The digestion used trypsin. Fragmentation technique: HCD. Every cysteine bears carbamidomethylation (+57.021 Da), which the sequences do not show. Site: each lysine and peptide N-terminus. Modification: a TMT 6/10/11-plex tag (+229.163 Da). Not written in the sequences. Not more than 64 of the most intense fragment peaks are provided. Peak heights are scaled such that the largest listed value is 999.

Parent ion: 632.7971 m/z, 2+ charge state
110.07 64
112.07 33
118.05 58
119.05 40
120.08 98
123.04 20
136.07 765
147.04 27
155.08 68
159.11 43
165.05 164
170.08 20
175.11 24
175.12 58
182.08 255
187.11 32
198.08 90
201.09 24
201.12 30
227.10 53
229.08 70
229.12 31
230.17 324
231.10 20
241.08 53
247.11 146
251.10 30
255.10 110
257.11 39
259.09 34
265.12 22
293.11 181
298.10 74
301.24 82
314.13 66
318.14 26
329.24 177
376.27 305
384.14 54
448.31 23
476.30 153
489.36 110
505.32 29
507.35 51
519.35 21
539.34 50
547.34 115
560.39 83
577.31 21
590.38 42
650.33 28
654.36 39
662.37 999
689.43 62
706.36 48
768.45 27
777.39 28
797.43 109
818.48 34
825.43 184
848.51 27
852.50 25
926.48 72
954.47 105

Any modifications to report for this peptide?
No modification to report.

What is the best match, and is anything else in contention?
{"VFADYEEY": 0.99}

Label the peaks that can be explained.
b4 662.37 | imm Y 136.07 | tag ion 230.17 | y1 182.08 | b5 825.43 | y2-H2O 293.11 | b1 329.24 | b2 476.30 | b3 547.34 | a5 797.43 | b6 954.47 | imm F 120.08 | a1 301.24 | a6 926.48 | internal-EE-H2O 241.08 | internal-EE 259.09 | a2 448.31 | a3 519.35 | internal-EE-CO 231.10

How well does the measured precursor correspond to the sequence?
With a calculated m/z of 632.8004, the error comes to -5.2 ppm.

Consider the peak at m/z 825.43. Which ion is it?
The peak at m/z 825.43 is assigned to b5, which represents the first 5 residues (VFADY), charge 1+.

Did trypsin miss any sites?
Zero missed sites.